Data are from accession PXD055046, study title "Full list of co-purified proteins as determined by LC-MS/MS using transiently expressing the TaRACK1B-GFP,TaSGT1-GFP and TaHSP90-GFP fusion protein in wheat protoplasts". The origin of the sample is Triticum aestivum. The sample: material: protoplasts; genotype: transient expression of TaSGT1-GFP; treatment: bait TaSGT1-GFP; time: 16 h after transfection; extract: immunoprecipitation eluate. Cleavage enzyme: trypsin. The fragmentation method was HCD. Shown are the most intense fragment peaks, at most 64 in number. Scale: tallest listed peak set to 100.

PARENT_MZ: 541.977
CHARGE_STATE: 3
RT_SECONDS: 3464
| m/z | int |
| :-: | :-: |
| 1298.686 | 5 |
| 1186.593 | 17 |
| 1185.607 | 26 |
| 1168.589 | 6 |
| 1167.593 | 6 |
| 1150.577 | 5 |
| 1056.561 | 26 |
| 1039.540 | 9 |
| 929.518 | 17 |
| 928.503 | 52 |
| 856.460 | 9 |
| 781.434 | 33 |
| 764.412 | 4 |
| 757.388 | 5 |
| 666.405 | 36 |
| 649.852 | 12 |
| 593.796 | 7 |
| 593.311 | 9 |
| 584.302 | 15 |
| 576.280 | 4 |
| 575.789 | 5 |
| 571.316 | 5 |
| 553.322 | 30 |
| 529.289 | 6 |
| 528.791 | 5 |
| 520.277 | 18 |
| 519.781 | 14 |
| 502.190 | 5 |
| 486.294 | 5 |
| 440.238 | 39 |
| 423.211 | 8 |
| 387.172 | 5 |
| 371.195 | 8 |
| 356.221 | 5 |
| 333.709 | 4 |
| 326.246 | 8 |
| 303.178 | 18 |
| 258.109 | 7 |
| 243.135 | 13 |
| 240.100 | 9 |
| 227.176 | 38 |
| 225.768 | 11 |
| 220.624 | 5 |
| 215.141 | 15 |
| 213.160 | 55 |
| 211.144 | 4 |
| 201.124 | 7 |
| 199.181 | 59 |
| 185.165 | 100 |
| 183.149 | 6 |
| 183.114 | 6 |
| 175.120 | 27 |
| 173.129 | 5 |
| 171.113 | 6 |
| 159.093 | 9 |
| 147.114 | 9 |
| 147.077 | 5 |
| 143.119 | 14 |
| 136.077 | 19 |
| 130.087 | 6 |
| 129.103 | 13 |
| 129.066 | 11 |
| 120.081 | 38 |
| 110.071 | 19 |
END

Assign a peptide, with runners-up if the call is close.
VLLLEQFDLLHQR [99%]

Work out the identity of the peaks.
imm(H)	110.071
imm(F)	120.081
y1	175.120
a2	185.165
int(LL-CO)	199.181
b2	213.160
int(LE-CO)	215.141
y3(2+)	220.624
int(LL)	227.176
int(EQ-H2O)	240.100
int(LE)	243.135
int(EQ)	258.109
y2	303.178
b3	326.246
y5(2+)	333.709
int(LLE)	356.221
int(LEQ)	371.195
y3-NH3	423.211
y3	440.238
y8-H2O(2+)	519.781
y8-NH3(2+)	520.277
y8(2+)	528.791
y8(2+) iso1	529.289
y4	553.322
y9-H2O(2+)	584.302
y9(2+)	593.311
y10(2+)	649.852
y5	666.405
y6-NH3	764.412
y6	781.434
y7	928.503
y8-NH3	1039.540
y8	1056.561
y9-H2O	1167.593
y9-NH3	1168.589
y9	1185.607
y10	1298.686

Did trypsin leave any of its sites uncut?
Zero.